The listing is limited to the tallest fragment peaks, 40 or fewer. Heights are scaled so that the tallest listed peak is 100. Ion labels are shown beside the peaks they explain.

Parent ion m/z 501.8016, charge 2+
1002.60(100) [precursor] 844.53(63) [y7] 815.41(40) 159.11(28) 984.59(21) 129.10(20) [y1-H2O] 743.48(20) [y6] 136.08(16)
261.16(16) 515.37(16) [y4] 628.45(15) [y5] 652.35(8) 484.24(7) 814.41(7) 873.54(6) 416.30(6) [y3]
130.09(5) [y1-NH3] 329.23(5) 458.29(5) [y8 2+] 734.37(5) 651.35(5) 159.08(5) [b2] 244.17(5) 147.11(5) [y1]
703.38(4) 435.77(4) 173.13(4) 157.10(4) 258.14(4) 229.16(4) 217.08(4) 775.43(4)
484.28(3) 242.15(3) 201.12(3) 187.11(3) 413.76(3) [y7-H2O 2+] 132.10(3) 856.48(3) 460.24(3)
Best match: SATDLVLRK
Match confidence: 99%
Other contenders: n/a
Chemical formula: C43H79N13O14
Mass error: +1.7 ppm
Matched intensity: 55%
Bond coverage: 7 of 8
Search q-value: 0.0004
Protein match: Intermembrane lipid transfer protein VPS13B (VPS13B, Q7Z7G8)
Residues: 193-201
Species: Homo sapiens
Observed mass: 1001.589 Da
Order taken from the database: L7-R8

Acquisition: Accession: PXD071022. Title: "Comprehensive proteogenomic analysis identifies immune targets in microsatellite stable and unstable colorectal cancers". This sample is of Homo sapiens origin. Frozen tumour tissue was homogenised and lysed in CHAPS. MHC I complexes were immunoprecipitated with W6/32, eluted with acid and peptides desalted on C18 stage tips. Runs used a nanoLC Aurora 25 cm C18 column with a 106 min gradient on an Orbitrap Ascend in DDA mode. Experimental condition: material: primary tumor tissue (colon); clinical group: colorectal adenocarcinoma; extract: HLA class I peptides (W6/32 immunoprecipitation). No protease was added before measurement. MS/MS acquired on Orbitrap Ascend.